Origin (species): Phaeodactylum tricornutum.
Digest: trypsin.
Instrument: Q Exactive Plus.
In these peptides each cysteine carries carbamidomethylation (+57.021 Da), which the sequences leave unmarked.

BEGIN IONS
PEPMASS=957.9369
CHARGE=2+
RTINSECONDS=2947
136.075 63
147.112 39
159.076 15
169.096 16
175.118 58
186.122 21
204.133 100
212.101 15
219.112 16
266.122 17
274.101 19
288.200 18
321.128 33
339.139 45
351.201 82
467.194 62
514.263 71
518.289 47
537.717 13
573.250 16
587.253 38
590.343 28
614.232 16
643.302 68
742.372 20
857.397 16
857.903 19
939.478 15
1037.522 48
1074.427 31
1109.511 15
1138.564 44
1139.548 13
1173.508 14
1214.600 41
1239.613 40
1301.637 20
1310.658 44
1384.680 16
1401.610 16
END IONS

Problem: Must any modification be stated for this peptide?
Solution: Modified: yes (oxidation on M5).

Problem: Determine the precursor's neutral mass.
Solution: With 1.00728 as the proton mass, (m/z − 1.00728) × 2 = 1913.859 Da.

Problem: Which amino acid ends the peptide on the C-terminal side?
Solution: K (lysine).

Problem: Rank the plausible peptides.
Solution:
1. NSHQM(ox)SPEFVVEYFGK - 0.99

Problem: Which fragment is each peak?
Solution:
147.112  y1
204.133  y2
351.201  y3
514.263  y4
643.302  y5
742.372  y6
1214.600  y10
1301.637  y11
857.397  y14++
339.139  b3
467.194  b4
614.232  b5
1074.427  b9
537.717  b9++
1173.508  b10
587.253  b10++
1401.610  b12
186.122  y2-H2O
1384.680  y12-CH4SO
321.128  b3-H2O
266.122  int(HQ)
136.075  immonium Y
857.903  y14++ 13C

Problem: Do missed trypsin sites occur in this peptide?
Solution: None present.